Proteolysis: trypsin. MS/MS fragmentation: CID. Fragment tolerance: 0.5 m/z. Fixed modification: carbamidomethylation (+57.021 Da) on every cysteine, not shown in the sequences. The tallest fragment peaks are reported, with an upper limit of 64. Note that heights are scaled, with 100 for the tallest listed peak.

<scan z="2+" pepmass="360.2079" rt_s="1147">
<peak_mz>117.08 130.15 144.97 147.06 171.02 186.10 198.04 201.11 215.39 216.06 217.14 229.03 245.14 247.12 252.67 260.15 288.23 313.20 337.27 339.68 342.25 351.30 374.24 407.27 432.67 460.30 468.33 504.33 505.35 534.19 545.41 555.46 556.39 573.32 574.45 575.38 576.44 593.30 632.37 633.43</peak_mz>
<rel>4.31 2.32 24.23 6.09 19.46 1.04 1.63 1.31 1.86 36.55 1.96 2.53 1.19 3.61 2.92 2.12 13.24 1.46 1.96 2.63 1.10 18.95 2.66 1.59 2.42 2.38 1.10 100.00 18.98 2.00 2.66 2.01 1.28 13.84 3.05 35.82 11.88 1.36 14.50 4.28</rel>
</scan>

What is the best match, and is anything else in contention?
SGAPFIK
Estimated probability: 99%
Other contenders: none

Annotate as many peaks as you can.
117.08 -> a2+ | 130.15 -> y1-NH3+ | 144.97 -> b2+ | 147.06 -> y1+ | 216.06 -> b3+ | 252.67 -> y4++ | 260.15 -> y2+ | 288.23 -> y5++ | 351.30 -> precursor-H2O++ | 407.27 -> y3+ | 460.30 -> b5+ | 504.33 -> y4+ | 505.35 -> y4+ isotope | 573.32 -> b6+ | 574.45 -> b6+ isotope | 575.38 -> y5+ | 576.44 -> y5+ isotope | 632.37 -> y6+ | 633.43 -> y6+ isotope

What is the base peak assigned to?
m/z 504.33 is due to y4+, that is, the last 4 residues (PFIK), charge 1+.

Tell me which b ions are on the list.
b2, b3, b5 and b6.